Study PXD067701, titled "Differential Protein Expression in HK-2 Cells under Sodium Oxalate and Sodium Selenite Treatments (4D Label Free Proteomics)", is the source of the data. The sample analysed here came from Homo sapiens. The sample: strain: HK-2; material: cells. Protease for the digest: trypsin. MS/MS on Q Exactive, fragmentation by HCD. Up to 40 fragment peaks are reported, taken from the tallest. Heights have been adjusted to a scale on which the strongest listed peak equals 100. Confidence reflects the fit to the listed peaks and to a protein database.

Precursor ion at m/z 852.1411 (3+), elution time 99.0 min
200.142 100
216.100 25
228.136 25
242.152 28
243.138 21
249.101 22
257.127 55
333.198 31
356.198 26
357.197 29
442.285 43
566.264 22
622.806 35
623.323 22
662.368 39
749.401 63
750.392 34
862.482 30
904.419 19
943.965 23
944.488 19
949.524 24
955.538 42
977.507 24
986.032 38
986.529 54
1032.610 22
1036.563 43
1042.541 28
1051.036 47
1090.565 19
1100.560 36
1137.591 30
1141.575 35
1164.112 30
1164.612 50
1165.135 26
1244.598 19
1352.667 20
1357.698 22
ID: NIPMKPPTPLLNTTSSLSGYPLGR [strong, 90%]
Mods: none; From protein: Pleckstrin homology-like domain family B member 2 (PHLDB2, Q86SQ0); Position in protein: 102-125; Protein's organism: Homo sapiens; Observed mass: 2553.401 Da; Residues the ladder does not order: N1-I2, P3-K5, P6-L11, N12-T13, G19-Y20, P21-R24
What each peak is:
200.142 100 a2
216.100 25 none
228.136 25 b2
242.152 28 none
243.138 21 none
249.101 22 none
257.127 55 none
333.198 31 none
356.198 26 none
357.197 29 internal PMK
442.285 43 y4
566.264 22 none
622.806 35 none
623.323 22 none
662.368 39 y6
749.401 63 y7
750.392 34 none
862.482 30 y8
904.419 19 none
943.965 23 none
944.488 19 none
949.524 24 y9
955.538 42 none
977.507 24 y19-NH3++
986.032 38 y19++
986.529 54 y19++ M+1
1032.610 22 none
1036.563 43 y10
1042.541 28 none
1051.036 47 none
1090.565 19 none
1100.560 36 none
1137.591 30 y11
1141.575 35 none
1164.112 30 y22++
1164.612 50 y22++ M+1
1165.135 26 none
1244.598 19 none
1352.667 20 y13
1357.698 22 none